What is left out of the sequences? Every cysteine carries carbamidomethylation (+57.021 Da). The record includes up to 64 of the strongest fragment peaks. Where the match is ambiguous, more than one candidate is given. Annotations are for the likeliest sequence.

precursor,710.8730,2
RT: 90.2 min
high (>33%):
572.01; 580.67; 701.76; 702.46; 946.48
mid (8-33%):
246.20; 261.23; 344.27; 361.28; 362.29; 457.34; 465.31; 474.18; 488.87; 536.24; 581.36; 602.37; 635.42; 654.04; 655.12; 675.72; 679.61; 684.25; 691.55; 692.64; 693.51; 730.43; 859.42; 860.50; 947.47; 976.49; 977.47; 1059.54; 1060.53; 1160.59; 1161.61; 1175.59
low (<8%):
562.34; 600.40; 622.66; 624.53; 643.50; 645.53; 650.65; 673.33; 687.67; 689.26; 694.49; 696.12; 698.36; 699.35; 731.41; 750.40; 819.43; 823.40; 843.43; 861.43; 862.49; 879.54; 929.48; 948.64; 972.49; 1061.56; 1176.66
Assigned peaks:
| m/z | ion |
|---|---|
| 246.20 | y2 +AR |
| 361.28 | y3 +D |
| 474.18 | y4 +L |
| 602.37 | y5 +Q |
| 730.43 | y6 +Q |
| 859.42 | y7 +E |
| 946.48 | y8 +S |
| 1059.54 | y9 +L |
| 1160.59 | y10 +T |
| 580.67 | y10++ |
| 261.23 | b2 +LF |
| 562.34 | b5 +TLS |
| 819.43 | b7 +EQ |
| 1060.53 | b9 +QL |
| 1175.59 | b10 +D |
| 572.01 | y10-H2O++ |
| 344.27 | b3-H2O |
| 673.33 | b6-H2O |
| 457.34 | b4-H2O or y4-NH3 |
| 701.76 | precursor-H2O++ |
| 731.41 | y6 iso1 |
| 860.50 | y7 iso1 |
| 1061.56 | b9 iso1 |
| 1161.61 | y10 iso1 |
| 1176.66 | b10 iso1 |
Plausible peptides:
* LFTLSEQQLDAR, 0.99
PTMs: none | Elemental formula: C62H101N17O21 | Theoretical neutral mass: 1419.7358 Da | Mass error: -3.1 ppm | Cleavages seen: 9 of 11 | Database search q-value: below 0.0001 | Observed mass: 1419.731 Da

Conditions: Organism(s): Magallana gigas. Sample conditions: material: gill mitochondria; extract: phosphoprotein-enriched mitochondrial proteins. Digest: trypsin. Precursors were fragmented using CID. Fragments were measured at unit resolution, so match them within 0.5 m/z.